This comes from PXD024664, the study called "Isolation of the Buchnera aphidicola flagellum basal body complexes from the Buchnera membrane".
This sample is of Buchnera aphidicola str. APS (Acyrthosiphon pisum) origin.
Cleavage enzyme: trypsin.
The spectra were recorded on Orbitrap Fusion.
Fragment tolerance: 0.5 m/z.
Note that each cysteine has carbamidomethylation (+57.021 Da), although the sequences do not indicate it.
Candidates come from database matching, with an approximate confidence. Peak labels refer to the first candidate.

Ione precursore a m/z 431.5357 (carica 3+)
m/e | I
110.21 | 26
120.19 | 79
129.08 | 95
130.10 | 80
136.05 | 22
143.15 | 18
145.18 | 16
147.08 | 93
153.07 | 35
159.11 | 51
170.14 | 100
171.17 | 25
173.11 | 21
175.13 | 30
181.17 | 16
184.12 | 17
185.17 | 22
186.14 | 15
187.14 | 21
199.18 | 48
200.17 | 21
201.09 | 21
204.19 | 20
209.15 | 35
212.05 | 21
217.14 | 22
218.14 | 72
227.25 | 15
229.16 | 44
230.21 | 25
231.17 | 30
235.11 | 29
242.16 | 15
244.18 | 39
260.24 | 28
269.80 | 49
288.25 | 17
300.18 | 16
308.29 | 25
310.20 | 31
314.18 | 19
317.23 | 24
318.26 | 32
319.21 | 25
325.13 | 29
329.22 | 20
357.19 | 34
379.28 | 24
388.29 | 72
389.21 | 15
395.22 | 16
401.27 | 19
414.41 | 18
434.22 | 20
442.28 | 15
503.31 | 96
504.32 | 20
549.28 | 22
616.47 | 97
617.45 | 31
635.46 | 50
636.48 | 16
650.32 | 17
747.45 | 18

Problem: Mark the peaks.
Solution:
ion	m/z
y1 +K	147.08
y2 +A	218.14
y4 +DT	434.22
y5 +D	549.28
y6 +T	650.32
b2 +TA	173.11
b3 +H	310.20
y1-18	129.08
y2-17	201.09
a2	145.18
immonium H	110.21
immonium F	120.19
immonium W	159.11

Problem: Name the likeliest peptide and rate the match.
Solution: TAHWFTDDTAK
Certainty: 99%